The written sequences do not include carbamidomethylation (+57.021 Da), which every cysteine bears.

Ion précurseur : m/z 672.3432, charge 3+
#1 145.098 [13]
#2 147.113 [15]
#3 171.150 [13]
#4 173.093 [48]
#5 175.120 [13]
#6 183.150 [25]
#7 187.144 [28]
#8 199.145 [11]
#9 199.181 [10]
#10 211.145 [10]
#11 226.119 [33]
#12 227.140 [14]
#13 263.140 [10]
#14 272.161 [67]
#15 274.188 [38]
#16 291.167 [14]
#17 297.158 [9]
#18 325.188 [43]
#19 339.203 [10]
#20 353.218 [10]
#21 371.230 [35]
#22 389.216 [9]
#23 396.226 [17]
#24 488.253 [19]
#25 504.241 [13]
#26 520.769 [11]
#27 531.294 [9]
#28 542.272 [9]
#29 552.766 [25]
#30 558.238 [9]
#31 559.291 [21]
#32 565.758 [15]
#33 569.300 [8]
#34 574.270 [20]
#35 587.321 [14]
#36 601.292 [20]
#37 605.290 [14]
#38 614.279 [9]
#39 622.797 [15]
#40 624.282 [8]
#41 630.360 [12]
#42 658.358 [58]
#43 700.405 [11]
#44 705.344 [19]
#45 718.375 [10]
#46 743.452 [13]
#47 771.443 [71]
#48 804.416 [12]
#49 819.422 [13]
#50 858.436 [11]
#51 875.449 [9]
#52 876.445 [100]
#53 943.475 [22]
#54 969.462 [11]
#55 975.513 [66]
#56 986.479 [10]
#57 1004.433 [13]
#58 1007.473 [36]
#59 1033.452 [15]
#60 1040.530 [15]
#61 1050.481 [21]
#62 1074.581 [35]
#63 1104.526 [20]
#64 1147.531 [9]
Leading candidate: APQVYVLPPPEEEM[+15.9949]TK[+43.0058]K (confidence 55%); alternatively APQVYVLPPPEEEM[+15.9949]TKK[+43.0058] (confidence 25%); alternatively APQVYVLPPP[+15.9949]EEEMTK[+43.0058]K (confidence 5%)
Interpreted peaks (best match):
771.443	b7+
658.358	b6+
325.188	internal-PQV
559.291	b5+
1050.481	y8+
574.270	y9++
488.253	internal-PQVY
396.226	b4+
622.797	y10++
147.113	y1+
1033.452	y8-NH3+
565.758	y9-NH3++
587.321	internal-PQVYV
743.452	a7+
630.360	a6+
700.405	internal-PQVYVL
986.479	y8-CH4SO+
614.279	y10-NH3++
531.294	a5+
297.158	b3+
542.272	y9-CH4SO++
1147.531	y9+

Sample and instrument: The proteins were cleaved with trypsin. Fragmentation was carried out by HCD, with Q Exactive HF as the instrument.